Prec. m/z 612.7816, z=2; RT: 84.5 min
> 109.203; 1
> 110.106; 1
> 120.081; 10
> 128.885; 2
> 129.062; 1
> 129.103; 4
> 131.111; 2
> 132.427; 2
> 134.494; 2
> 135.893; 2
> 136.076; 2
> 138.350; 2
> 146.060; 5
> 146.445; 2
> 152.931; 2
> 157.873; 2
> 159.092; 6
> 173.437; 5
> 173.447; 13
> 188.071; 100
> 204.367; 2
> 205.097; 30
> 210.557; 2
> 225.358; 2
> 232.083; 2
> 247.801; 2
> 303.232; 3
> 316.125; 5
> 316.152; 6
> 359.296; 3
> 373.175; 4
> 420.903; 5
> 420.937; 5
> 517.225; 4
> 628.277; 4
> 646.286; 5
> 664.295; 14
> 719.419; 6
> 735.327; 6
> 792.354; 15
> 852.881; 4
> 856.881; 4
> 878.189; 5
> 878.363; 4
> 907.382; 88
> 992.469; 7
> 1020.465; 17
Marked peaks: 205.097: y1 +W, 373.175: b3 +KED, 517.225: b5 +GS, 664.295: b6 +F, 735.327: b7 +A, 792.354: b8 +G, 907.382: b9 +D, 1020.465: b10 +I, 646.286: b6-H2O, 992.469: a10, 120.081: F immonium, 159.092: W immonium
Ranking:
  KEDGSFAGDIW [0.99]
Modifications: none; Formula: C55H77N13O19; Calculated monoisotopic mass: 1223.5459 Da; Source protein: Geranylgeranyl transferase type-2 subunit beta (RABGGTB, P53611); Location: 128-138; Measured neutral mass: 1223.549 Da; Order taken from the database: K1-D3, G4-S5

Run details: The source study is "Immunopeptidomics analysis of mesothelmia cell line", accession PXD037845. The specimen is from Homo sapiens. Was there a digestion step? No, the peptides were measured without protease treatment. Spectrometer: Orbitrap Fusion.